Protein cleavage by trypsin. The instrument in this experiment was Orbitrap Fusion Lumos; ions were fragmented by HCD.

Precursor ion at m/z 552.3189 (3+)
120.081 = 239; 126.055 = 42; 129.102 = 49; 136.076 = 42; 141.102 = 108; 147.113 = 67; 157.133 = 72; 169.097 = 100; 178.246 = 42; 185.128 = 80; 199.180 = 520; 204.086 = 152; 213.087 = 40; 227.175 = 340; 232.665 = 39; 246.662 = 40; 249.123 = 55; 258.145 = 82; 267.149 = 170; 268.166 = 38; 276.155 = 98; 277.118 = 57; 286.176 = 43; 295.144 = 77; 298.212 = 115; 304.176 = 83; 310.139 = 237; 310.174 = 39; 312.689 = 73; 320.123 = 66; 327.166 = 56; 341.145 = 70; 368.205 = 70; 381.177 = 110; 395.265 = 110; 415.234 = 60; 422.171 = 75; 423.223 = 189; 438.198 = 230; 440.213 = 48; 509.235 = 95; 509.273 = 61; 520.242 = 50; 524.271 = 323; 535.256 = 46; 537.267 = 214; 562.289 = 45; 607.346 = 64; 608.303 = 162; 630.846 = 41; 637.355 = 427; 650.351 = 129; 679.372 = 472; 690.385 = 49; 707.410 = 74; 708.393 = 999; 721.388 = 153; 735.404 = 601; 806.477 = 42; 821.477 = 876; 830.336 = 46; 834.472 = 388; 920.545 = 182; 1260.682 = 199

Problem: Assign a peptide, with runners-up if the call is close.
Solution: IIAPPDQVIALTFEK
Probability: 0.99

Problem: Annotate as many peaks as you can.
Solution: 120.081 is imm(F) | 129.102 is y1-H2O | 141.102 is internal AP-CO | 147.113 is y1 | 157.133 is internal IA-CO | 169.097 is internal AP | 185.128 is internal IA | 199.180 is a2 | 213.087 is internal PD | 227.175 is b2 | 249.123 is internal TF | 258.145 is y2-H2O | 268.166 is internal ALT-H2O | 276.155 is y2 | 277.118 is internal FE | 286.176 is internal ALT | 298.212 is b3 | 310.139 is internal PPD | 310.174 is y5-H2O++ | 341.145 is internal PDQ | 381.177 is internal APPD | 395.265 is b4 | 423.223 is y3 | 438.198 is internal PPDQ | 440.213 is internal PDQV | 524.271 is y4 | 537.267 is internal PPDQV | 607.346 is b6 | 630.846 is y11++ | 637.355 is y5 | 650.351 is internal PPDQVI | 679.372 is y12++ | 690.385 is y6-H2O | 707.410 is a7 | 708.393 is y6 | 735.404 is b7 | 806.477 is a8 | 821.477 is y7 | 834.472 is b8 | 920.545 is y8 | 1260.682 is y11

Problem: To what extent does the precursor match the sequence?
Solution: The error is +0.4 ppm, given a calculated m/z of 552.3187.

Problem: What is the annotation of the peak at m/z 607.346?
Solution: You are looking at b6 at m/z 607.346, which corresponds to the first 6 residues (IIAPPD), charge 1+.

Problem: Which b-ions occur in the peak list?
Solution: b2, b3, b4, b6, b7 and b8.

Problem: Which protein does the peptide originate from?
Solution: Procollagen C-endopeptidase enhancer 1 (PCOLCE, Q15113), residues 190 to 204.